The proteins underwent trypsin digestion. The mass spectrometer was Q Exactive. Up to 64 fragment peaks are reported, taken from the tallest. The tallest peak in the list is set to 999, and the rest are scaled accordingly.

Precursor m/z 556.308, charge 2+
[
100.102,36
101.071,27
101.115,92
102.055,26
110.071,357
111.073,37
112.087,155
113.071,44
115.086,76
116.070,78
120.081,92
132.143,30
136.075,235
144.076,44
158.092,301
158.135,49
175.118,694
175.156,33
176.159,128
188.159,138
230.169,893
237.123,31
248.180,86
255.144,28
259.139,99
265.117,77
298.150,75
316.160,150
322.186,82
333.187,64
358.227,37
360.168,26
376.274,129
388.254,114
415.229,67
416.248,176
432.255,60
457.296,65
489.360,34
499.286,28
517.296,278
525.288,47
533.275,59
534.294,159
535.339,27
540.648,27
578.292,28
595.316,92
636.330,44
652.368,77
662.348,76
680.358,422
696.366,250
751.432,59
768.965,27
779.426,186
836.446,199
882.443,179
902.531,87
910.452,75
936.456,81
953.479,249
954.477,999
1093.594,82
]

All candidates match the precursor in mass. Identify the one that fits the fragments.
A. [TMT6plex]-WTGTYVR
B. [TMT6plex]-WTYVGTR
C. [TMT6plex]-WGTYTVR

[TMT6plex]-WTYVGTR, option B.

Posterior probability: 0.99
Annotated peaks:
imm. R-NH3 112.087
imm. Y 136.075
y1-NH3 158.092
y1 175.118
whole tag 230.169
int. TY-CO 237.123
y2-NH3 259.139
int. TY 265.117
y3-NH3 316.160
y3 333.187
a1 388.254
y4-NH3 415.229
b1 416.248
y4 432.255
b2-H2O 499.286
b2 517.296
y5-NH3 578.292
y5 595.316
a3 652.368
b3-H2O 662.348
b3 680.358
y6 696.366
a4 751.432
b4 779.426
b5 836.446